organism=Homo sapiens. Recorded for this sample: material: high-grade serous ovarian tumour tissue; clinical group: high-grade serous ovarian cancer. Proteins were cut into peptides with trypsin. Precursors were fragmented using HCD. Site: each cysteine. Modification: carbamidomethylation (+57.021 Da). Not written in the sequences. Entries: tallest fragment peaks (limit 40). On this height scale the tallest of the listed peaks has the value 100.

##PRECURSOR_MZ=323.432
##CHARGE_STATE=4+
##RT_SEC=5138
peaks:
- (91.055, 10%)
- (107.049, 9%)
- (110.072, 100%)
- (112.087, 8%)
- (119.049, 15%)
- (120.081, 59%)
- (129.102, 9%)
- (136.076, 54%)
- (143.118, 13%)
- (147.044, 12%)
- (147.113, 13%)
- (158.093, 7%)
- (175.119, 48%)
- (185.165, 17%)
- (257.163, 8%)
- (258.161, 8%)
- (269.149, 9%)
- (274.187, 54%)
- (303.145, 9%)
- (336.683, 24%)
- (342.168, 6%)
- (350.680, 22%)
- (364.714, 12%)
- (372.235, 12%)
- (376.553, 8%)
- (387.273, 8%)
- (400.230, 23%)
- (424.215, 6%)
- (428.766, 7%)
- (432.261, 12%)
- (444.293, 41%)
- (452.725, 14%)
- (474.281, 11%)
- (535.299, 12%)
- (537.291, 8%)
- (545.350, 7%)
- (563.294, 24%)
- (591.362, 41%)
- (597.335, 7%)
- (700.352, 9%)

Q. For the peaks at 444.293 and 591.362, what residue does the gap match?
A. The separation is 147.069, consistent with phenylalanine (F) at residue mass 147.068.

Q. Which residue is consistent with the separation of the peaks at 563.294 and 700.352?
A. Observed 137.058, residue mass 137.059, matched to histidine (H).

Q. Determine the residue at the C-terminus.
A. R (arginine).

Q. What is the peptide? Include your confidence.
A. YRGSVHFGLVR, confident

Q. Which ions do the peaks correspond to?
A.
- y1, 175.12
- y2, 274.19
- y3, 387.27
- y4, 444.29
- y5, 591.36
- y6^2+, 364.71
- y10^3+, 376.55
- b5, 563.29
- b6, 700.35
- b6^2+, 350.68
- b7^2+, 424.22
- b8^2+, 452.73
- y1-NH3, 158.09
- y2-NH3, 257.16
- b2-NH3, 303.15
- b6-NH3^2+, 342.17
- a5, 535.30
- RGSV internal, 400.23
- immonium H, 110.07
- immonium R-NH3, 112.09
- immonium F, 120.08
- immonium Y, 136.08

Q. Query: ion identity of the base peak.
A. The ion immonium H accounts for m/z 110.072: the immonium ion of histidine.